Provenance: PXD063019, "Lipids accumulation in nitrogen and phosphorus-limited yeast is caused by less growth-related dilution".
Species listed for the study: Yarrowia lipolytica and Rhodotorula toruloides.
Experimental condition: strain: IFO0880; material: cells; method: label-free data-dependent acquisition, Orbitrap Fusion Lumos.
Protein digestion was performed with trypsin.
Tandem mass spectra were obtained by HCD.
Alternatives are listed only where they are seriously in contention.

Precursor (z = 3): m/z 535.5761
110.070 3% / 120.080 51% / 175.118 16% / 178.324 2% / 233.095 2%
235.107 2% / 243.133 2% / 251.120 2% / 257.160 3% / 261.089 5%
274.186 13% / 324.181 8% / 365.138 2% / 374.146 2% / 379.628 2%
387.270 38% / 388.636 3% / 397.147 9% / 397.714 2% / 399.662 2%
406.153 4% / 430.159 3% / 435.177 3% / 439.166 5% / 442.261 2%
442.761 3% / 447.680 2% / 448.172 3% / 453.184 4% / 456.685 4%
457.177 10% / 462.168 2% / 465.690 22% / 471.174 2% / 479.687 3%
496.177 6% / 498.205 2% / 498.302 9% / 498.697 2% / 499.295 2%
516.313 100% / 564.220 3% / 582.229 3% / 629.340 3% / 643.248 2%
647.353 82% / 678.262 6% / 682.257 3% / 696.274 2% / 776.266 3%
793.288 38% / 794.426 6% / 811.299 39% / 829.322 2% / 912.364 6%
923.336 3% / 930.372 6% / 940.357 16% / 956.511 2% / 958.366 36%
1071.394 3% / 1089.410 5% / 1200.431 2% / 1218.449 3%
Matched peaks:
y1+	175.118
y2+	274.186
y3+	387.270
y4+	516.313
y5+	647.353
y5++	324.181
y6+	794.426
y6++	397.714
b3+	453.184
b4+	582.229
b5+	696.274
b6+	811.299
b6++	406.153
b7+	958.366
b7++	479.687
b8+	1089.410
b9+	1218.449
y2-NH3+	257.160
y4-H2O+	498.302
y5-H2O+	629.340
b3-H2O+	435.177
b4-H2O+	564.220
b5-H2O+	678.262
b6-H2O+	793.288
b6-H2O++	397.147
b7-H2O+	940.357
b7-NH3++	471.174
b8-H2O+	1071.394
b9-H2O+	1200.431
a7+	930.372
int ME-CO	233.095
int EL	243.133
int ME	261.089
int HEND	496.177
Imm-H	110.070
Imm-F	120.080
Plausible peptides: {"EWHENDFMELVR": 0.99}
Share of listed intensity explained: 85%
Bonds covered: 9 of 11
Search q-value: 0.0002
Residues whose order the peaks leave open: E1-H3